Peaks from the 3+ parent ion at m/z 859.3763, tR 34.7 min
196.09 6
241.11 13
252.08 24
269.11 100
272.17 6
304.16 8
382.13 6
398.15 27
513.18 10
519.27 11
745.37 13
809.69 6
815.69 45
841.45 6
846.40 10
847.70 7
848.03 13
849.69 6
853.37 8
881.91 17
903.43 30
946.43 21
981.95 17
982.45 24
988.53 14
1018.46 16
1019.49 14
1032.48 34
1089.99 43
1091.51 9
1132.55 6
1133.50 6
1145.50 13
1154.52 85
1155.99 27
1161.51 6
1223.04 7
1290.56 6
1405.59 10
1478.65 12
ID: MHEDTAEAGRPFTDDGTPESAWR (very high)
Mass error: +1.4 ppm; Bond coverage: 13 of 22; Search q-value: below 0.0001; Observed mass: 2575.107 Da
What each peak is:
519.27 y4
745.37 y6
846.40 y7
903.43 y8
1018.46 y9
1478.65 y13
881.91 y16(2+)
946.43 y17(2+)
981.95 y18(2+)
1032.48 y19(2+)
1089.99 y20(2+)
1154.52 y21(2+)
1223.04 y22(2+)
815.69 y22(3+)
269.11 b2
398.15 b3
513.18 b4
1145.50 y21-H2O(2+)
241.11 a2
853.37 prec-H2O(3+)
382.13 int(HED)
982.45 y18(2+) iso1

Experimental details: organism=Frankia alni ACN14a. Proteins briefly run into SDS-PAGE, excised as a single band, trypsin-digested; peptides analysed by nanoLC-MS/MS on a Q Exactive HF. Protein cleavage by trypsin.